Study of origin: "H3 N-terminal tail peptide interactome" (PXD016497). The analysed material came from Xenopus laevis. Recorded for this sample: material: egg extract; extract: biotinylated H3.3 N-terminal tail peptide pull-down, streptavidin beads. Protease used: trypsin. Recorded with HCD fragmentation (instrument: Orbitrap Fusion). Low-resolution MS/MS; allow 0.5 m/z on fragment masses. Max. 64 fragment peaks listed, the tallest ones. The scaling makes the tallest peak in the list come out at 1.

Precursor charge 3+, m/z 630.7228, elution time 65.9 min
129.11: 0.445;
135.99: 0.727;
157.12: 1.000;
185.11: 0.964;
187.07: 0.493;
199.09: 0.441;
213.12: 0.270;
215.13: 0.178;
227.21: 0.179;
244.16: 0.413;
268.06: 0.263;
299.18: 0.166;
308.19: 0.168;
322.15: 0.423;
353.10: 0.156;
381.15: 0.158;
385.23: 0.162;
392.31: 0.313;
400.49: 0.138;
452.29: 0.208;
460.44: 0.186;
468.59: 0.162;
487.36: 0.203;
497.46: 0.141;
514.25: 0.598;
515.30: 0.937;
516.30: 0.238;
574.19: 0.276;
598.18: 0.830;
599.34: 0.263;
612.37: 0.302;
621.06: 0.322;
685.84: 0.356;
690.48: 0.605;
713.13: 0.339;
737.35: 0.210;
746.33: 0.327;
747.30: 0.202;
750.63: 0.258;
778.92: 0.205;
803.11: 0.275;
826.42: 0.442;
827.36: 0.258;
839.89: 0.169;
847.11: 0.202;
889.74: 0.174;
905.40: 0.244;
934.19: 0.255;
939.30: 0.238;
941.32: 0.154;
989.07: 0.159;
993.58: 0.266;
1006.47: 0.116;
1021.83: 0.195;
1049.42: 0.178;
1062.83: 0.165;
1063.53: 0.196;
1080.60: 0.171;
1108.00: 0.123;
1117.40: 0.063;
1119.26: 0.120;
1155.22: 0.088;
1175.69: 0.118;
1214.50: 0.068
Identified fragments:
187.07  y3++
400.49  y7++
993.58  y9
497.46  y9++
1080.60  y10
460.44  y13+++
746.33  y14++
803.11  y15++
185.11  b2
129.11  y1-H2O
268.06  b3-H2O
381.15  b4-H2O
750.63  b15-H2O++
157.12  a2
Proposed sequence: LATLLGLQSPPNRVGLIK (confidence 90%)
Theoretical neutral mass: 1889.1462 Da
Error: +0.2 ppm
Intensity explained: 27%
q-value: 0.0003